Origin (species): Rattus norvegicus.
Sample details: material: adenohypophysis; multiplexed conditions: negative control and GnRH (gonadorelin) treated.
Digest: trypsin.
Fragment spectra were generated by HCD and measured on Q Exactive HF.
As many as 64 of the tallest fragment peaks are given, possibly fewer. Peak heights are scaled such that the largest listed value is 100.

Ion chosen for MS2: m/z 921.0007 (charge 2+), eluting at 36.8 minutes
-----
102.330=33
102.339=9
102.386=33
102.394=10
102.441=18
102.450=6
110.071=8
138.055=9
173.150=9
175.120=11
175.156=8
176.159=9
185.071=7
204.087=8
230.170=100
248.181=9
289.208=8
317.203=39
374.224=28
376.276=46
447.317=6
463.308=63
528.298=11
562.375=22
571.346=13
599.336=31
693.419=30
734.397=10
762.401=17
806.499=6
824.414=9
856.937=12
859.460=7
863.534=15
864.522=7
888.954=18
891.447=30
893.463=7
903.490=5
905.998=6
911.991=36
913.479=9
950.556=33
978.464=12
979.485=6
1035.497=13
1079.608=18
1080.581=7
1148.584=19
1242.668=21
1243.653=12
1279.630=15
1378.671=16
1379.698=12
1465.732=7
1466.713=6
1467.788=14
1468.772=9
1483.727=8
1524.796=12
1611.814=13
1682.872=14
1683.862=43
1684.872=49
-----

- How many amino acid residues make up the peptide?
  A total of 14 residues.

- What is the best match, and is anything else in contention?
  [+229.1629]-SGPGAYESGIMVSK[+229.1629]
Match confidence: near certain

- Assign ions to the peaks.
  {"230.170": "tag ion", "289.208": "a1", "317.203": "b1", "374.224": "b2", "376.276": "y1", "463.308": "y2", "528.298": "b4", "562.375": "y3", "599.336": "b5", "693.419": "y4", "734.397": "y12^2", "762.401": "b6", "806.499": "y5", "863.534": "y6", "891.447": "b7", "911.991": "precursor-H2O^2", "950.556": "y7", "978.464": "b8", "1035.497": "b9", "1079.608": "y8", "1148.584": "b10", "1242.668": "y9", "1279.630": "b11", "1378.671": "b12", "1465.732": "b13", "1467.788": "y12", "1524.796": "y13"}

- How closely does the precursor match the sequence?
  Compared with the calculated m/z (920.9976), the error amounts to +3.4 ppm.